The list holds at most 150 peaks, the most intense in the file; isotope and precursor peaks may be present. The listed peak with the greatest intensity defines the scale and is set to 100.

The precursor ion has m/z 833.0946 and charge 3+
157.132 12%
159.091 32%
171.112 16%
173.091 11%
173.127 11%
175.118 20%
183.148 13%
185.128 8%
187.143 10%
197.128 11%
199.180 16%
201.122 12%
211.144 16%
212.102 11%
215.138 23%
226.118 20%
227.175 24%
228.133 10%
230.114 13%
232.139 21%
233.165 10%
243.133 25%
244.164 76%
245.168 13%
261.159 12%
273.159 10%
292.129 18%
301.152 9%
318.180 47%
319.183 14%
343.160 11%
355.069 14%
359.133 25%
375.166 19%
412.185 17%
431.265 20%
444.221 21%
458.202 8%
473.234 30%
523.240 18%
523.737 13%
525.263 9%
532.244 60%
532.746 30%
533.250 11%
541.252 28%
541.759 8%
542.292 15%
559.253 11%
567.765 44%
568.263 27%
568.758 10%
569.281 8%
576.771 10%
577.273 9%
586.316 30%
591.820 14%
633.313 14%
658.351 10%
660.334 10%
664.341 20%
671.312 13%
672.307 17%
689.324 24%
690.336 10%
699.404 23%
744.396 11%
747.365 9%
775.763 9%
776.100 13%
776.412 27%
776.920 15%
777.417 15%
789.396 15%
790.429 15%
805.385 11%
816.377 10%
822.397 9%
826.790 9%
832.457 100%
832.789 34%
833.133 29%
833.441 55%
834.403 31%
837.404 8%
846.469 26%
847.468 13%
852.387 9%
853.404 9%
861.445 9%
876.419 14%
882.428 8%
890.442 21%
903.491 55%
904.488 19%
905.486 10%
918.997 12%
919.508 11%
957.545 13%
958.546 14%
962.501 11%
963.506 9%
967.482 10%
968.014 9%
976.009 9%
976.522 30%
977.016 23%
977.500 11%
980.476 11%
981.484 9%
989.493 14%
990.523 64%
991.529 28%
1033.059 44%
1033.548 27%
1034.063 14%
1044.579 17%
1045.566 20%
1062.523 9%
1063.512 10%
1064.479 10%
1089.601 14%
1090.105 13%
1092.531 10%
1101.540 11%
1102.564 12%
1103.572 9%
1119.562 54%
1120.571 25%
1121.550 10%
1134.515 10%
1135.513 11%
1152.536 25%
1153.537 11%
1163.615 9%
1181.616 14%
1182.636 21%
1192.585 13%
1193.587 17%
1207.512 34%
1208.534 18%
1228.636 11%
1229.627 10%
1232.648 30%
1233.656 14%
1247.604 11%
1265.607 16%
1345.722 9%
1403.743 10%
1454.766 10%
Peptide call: QTAQLM[Oxidation]YQTALLESGFLLNDPK, probability 99%
Mods: oxidation on M6
Formula: C111H177N27O36S
Backbone bonds with an ion: 15 of 21
Neutral mass: 2496.262 Da
Explained peaks: y2 +PK at 244.164, y4 +ND at 473.234, y5 +L at 586.316, y6 +L at 699.404, y7 +F at 846.469, y8 +G at 903.491, y9 +S at 990.523, y10 +E at 1119.562, y11 +L at 1232.648, y12 +L at 1345.722, b2 +QT at 230.114, b3 +A at 301.152, b5 +QL at 542.292, b6 +M[Oxidation] at 689.324, b7 +Y at 852.387, b10 +QTA at 1152.536, b11 +L at 1265.607, y10-H2O at 1101.540, b2-H2O at 212.102, b4-NH3 at 412.185, b5-NH3 at 525.263, b6-H2O at 671.312, b6-NH3 at 672.307, b9-NH3 at 1064.479, b10-H2O at 1134.515, b10-NH3 at 1135.513, b11-H2O at 1247.604, a3 at 273.159, internal SGF at 292.129, internal LND at 343.160, y2 isotope at 245.168, y7 isotope at 847.468, y8 isotope at 904.488, y8 2nd isotope at 905.486, y9 isotope at 991.529, y10 isotope at 1120.571, b10 isotope at 1153.537, y11 isotope at 1233.656
Probably mixed in: GLFIIDKEGVIQHSTINNLGIGR (3+), giving b2 at 171.112, y1 at 175.118, y2 at 232.139, b3 at 318.180, b4 at 431.265, y9 at 957.545, y10 at 1044.579

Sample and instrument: Organism(s): Nicotiana benthamiana. The proteins were cleaved with trypsin. MS2 spectra: HCD, acquired on Q Exactive.